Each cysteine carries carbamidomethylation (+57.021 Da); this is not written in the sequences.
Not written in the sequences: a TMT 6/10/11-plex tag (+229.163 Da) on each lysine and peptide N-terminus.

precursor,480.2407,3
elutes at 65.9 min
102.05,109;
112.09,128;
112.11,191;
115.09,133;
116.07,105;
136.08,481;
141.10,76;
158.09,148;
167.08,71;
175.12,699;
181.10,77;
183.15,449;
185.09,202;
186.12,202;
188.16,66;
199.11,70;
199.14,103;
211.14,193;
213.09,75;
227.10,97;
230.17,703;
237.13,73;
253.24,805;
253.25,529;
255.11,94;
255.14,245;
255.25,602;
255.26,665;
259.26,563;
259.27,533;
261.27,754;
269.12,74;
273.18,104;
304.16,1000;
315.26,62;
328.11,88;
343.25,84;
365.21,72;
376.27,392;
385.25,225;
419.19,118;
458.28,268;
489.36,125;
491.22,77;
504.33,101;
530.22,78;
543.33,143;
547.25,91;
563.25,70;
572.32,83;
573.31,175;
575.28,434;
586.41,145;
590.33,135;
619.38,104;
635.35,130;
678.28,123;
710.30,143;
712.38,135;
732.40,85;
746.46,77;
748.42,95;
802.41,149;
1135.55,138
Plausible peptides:
* LDDRYQDER (confidence 99%)
Mods: only the fixed ones
Molecular formula: C57[13C]4H96N17[15N]O22
Calculated monoisotopic mass: 1437.7051 Da
From protein: 45 kDa calcium-binding protein (MGAL_10B057491, A0A8B6DSQ5)
Observed mass: 1437.700 Da
Residues the ladder does not order: none
Interpreted peaks:
y1+	175.12
y2+	304.16
y3+	419.19
y4+	547.25
y5+	710.30
y7++	491.22
b1+	343.25
b2+	458.28
b3+	573.31
b4++	365.21
b7+	1135.55
y1-NH3+	158.09
y4-NH3+	530.22
b4-NH3+	712.38
a1+	315.26
internal-DRYQ	563.25
immonium E	102.05
immonium R-NH3	112.09
immonium Y	136.08
intact tag	230.17

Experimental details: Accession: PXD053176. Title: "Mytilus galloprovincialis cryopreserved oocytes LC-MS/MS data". Origin (species): Mytilus galloprovincialis. Recorded for this sample: material: oocytes; multiplexed conditions: seawater control, DMSO 1.5 M, ethylene glycol 1.5 M, each cryoprotectant with flash freezing or monitored slow freezing; fraction: 1. The peptides come from proteins digested with trypsin. Analysis was carried out on LTQ Orbitrap Elite.